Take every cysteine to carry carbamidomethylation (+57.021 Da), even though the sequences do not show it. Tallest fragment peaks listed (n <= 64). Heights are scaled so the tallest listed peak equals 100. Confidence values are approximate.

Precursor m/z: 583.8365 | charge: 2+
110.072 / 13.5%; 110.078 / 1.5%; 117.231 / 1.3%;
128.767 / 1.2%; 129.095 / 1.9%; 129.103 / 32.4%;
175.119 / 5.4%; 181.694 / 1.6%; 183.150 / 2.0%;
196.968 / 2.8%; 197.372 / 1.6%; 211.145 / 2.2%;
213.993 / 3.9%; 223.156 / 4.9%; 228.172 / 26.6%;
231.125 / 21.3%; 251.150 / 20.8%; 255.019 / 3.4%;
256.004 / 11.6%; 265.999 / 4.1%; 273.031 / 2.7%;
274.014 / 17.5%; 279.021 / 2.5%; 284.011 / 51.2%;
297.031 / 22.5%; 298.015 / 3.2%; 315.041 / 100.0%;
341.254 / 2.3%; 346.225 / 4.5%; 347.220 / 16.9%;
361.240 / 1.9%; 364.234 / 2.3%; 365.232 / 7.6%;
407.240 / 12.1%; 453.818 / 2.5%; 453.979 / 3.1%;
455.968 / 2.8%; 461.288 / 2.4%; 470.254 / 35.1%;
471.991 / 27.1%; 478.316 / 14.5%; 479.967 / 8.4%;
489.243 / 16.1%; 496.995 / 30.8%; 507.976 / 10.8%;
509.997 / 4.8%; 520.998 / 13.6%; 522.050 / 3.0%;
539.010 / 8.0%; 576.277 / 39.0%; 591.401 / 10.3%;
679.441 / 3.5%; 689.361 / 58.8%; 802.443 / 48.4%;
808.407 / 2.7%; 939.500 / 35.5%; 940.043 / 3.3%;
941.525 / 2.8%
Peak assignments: 110.07 Imm-H | 175.12 y1 | 211.15 b2-NH3 | 223.16 HL-CO internal | 228.17 b2 | 251.15 HL internal | 347.22 b3-H2O | 364.23 HLL internal | 365.23 b3 | 461.29 b4-NH3 | 470.25 y8²⁺ | 478.32 b4 | 489.24 y4 | 576.28 y5 | 591.40 b5 | 689.36 y6 | 802.44 y7 | 939.50 y8
Suggested sequence: VKHLLSGQER
Conf.: very strong
Alternative assignments: none
Modified residues: none
Calculated monoisotopic mass: 1165.6568 Da
Precursor error: +1.4 ppm
Explained intensity: 45%
Backbone bonds with an ion: 6 of 9
Precursor neutral mass: 1165.658 Da
Residues the ladder does not order: V1-K2, G7-E9

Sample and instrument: Origin (species): Homo sapiens. The protein sample was treated with trypsin for digestion. Precursor fragmentation: HCD.